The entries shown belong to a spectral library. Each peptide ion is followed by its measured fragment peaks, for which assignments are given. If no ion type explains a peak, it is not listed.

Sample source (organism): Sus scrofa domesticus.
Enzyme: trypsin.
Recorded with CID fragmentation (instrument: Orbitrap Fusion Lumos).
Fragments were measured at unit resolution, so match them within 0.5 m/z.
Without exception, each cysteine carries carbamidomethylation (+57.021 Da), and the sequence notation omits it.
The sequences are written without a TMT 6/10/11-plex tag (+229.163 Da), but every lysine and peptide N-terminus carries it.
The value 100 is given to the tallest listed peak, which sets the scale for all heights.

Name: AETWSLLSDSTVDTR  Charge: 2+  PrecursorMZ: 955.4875
276.11 = 18 (y2)
391.06 = 4 (y3)
402.09 = 5 (a2)
430.19 = 14 (b2)
531.29 = 12 (b3)
660.28 = 3 (y6-18)
678.25 = 56 (y6)
689.31 = 5 (a4)
699.43 = 4 (b4-18)
717.26 = 9 (b4)
804.37 = 17 (b5)
880.31 = 16 (y8)
889.34 = 6 (a6)
899.31 = 12 (b6-18)
917.37 = 26 (b6)
993.44 = 14 (y9)
994.36 = 3 (y9 13C)
1002.48 = 5 (a7)
1030.51 = 33 (b7)
1031.63 = 9 (b7 13C)
1106.50 = 12 (y10)
1107.55 = 5 (y10 13C)
1193.56 = 19 (y11)
1194.52 = 3 (y11 13C)
1232.66 = 84 (b9)
1319.66 = 4 (b10)
1379.49 = 12 (y12)
1402.63 = 6 (b11-18)
1420.61 = 4 (b11)
1480.53 = 19 (y13)
1481.42 = 5 (y13 13C)
1609.57 = 10 (y14)
1616.66 = 12 (b13-18)
1634.60 = 100 (b13)
1635.44 = 16 (b13 13C)
Est. probability: 99%

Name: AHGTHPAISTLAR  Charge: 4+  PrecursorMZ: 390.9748
175.09 = 6 (y1)
246.12 = 22 (y2)
301.24 = 84 (b1)
338.96 = 44 (b8^3+)
359.20 = 37 (y3)
360.37 = 11 (y3 13C)
367.42 = 100 (b5^2+)
414.89 = 56 (y8^2+)
451.30 = 94 (b7^2+)
460.18 = 21 (y4)
507.80 = 63 (b8^2+)
542.44 = 22 (b9-18^2+)
547.26 = 46 (y5)
548.36 = 6 (y5 13C)
660.34 = 27 (y6)
661.50 = 7 (y6 13C)
Est. probability: 99%

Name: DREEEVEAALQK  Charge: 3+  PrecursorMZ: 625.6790
345.15 = 6 (b1)
376.19 = 38 (y1)
377.26 = 8 (y1 13C)
444.95 = 21 (y6^2+ or b5^2+)
487.17 = 10 (y2-17)
488.25 = 4 (y2-17 13C)
494.15 = 9 (b6^2+ or y7^2+)
504.21 = 45 (y2)
505.19 = 15 (y2 13C)
558.88 = 66 (y8^2+ or b7^2+)
594.48 = 100 (b8^2+)
613.13 = 14 (b3-17)
614.10 = 7 (b3-17 13C)
617.15 = 43 (y3)
619.81 = 11 (precursor-18^3+)
630.14 = 20 (b3)
686.14 = 29 (b10^2+)
688.44 = 24 (y4)
750.18 = 18 (b11^2+)
759.32 = 19 (y5 or b4)
1258.50 = 6 (b9)
1259.41 = 4 (b9 13C)
Est. probability: 99%